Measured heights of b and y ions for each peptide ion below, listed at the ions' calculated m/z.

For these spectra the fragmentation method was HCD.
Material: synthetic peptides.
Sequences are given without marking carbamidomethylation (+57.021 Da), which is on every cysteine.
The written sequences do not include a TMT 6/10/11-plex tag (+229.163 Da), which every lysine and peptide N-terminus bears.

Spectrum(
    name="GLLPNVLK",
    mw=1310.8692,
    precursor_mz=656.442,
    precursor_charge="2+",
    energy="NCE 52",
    peak_list=[
    (287.19, 100.0, "b(1)"),
    (376.28, 23.0, "y(1)"),
    (400.28, 73.0, "b(2)"),
    (489.36, 12.0, "y(2)"),
    (513.36, 23.0, "b(3)"),
    (588.43, 3.0, "y(3)"),
    (702.47, 2.0, "y(4)"),
    (724.46, 6.0, "b(5)"),
    (799.52, 4.0, "y(5)")
]
)

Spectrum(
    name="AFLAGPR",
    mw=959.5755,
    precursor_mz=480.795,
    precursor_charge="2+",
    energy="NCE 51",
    peak_list=[
    (175.12, 43.0, "y(1)"),
    (272.17, 8.0, "y(2)"),
    (301.21, 96.0, "b(1)"),
    (329.19, 6.0, "y(3)"),
    (400.23, 11.0, "y(4)"),
    (448.28, 100.0, "b(2)"),
    (513.31, 5.0, "y(5)"),
    (561.36, 46.0, "b(3)"),
    (632.40, 7.0, "b(4)"),
    (660.38, 3.0, "y(6)")
]
)

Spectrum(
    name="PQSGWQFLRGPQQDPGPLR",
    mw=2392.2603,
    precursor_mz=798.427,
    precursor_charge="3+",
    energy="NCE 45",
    peak_list=[
    (175.12, 28.0, "y(1)"),
    (288.20, 1.0, "y(2)"),
    (385.26, 3.0, "y(3)"),
    (442.28, 3.0, "y(4)"),
    (455.28, 6.0, "b(2)"),
    (539.33, 100.0, "y(5)"),
    (542.31, 5.0, "b(3)"),
    (599.34, 14.0, "b(4)"),
    (785.41, 8.0, "b(5)"),
    (806.43, 1.0, "b(12)^2"),
    (870.46, 1.0, "b(13)^2"),
    (913.47, 10.0, "b(6)"),
    (927.98, 3.0, "b(14)^2"),
    (1060.54, 4.0, "b(7)"),
    (1064.55, 3.0, "y(10)"),
    (1173.63, 2.0, "b(8)")
]
)